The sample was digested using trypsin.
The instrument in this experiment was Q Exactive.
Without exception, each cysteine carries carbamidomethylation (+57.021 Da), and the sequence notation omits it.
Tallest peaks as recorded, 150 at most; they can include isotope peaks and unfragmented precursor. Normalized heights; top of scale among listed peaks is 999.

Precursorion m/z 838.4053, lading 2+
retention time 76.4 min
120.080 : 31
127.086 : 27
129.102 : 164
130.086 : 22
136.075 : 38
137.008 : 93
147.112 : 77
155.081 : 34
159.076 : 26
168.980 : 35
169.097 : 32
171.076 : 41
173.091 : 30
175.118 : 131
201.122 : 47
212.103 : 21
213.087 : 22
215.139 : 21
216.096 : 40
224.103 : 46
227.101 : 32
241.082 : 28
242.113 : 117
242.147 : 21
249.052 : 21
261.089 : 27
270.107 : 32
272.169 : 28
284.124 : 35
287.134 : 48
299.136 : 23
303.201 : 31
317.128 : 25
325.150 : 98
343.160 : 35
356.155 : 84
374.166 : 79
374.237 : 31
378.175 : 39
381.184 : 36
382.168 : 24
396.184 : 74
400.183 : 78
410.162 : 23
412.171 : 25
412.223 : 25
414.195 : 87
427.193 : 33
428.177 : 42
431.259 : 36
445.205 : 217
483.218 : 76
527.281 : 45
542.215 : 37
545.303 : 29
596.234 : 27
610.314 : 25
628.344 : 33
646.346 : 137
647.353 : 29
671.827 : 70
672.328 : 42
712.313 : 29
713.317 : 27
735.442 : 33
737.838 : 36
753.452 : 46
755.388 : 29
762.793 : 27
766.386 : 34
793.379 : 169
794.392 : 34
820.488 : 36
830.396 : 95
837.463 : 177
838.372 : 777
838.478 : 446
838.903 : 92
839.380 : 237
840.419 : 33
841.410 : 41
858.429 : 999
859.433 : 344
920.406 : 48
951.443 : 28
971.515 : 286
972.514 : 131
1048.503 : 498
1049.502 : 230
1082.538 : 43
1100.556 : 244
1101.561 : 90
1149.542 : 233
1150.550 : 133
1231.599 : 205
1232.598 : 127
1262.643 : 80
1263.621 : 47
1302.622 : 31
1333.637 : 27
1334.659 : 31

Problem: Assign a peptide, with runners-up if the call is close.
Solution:
- ASTNAMELPDTNGAGVK: 99%

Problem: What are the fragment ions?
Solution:
- y9, 858.429
- y9 isotope, 859.433
- y10, 971.515
- y11, 1100.556
- b5, 445.205
- y12, 1231.599
- y1-H2O, 129.102
- y7, 646.346
- y10 isotope, 972.514
- y12 isotope, 1232.598
- b3-H2O, 242.113
- y11 isotope, 1101.561
- b4-H2O, 356.155
- b4, 374.166
- y1, 147.112
- internal TNA, 287.134
- y11-H2O, 1082.538
- b5-NH3, 428.177
- y9-NH3, 841.410
- internal TN, 216.096
- y5, 431.259
- y9-H2O, 840.419
- y7-H2O, 628.344
- b5-H2O, 427.193
- y13, 1302.622
- y3, 303.201
- y4, 374.237
- y6, 545.303
- y7 isotope, 647.353
- internal ME, 261.089
- b2, 159.076
- internal NAM, 317.128
- y1-NH3, 130.086
- internal PD, 213.087

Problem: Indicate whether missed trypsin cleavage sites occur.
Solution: Zero.